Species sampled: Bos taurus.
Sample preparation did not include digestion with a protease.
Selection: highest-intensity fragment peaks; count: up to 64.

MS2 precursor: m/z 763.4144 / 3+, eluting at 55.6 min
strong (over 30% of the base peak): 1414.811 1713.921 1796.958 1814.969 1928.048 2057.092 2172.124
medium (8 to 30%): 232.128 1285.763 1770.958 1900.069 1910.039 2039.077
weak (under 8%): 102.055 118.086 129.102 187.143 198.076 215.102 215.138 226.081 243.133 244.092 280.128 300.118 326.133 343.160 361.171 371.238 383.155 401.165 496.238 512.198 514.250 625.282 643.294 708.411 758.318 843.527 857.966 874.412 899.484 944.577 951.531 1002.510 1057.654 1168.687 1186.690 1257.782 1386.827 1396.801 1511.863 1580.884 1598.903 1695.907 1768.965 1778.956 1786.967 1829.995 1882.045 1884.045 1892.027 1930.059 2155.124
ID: KTLTGKTITLEVEPSDTIENV
Confidence: 0.99
Runners-up: none
Theoretical neutral mass: 2287.2159 Da; Mass error: +2.4 ppm; Intensity explained: 81%; Backbone bonds with an ion: 13 of 20; Measured neutral mass: 2287.221 Da; Order not fixed by the main ion series: K1-I8
Ion assignments: y1 (118.086), y2 (232.128), y3 (361.171), y8 (874.412), b8 (843.527), b9 (944.577), b10 (1057.654), b11 (1186.690), b12 (1285.763), b13 (1414.811), b14 (1511.863), b15 (1598.903), b16 (1713.921), b17 (1814.969), b18 (1928.048), b19 (2057.092), y2-17 (215.102), y3-18 (343.160), b11-18 (1168.687), b13-18 (1396.801), b15-18 (1580.884), b16-18 (1695.907), b17-18 (1796.958), b18-18 (1910.039), b19-18 (2039.077), a12 (1257.782), a17 (1786.967), a18 (1900.069), internal TL-28 (187.143), internal TL (215.138), internal EN-18 (226.081), internal LE (243.133), internal EN (244.092), internal PSD (300.118), internal PSDT (401.165), internal PSDTI (514.250), internal PSDTIE (643.294), imm E (102.055)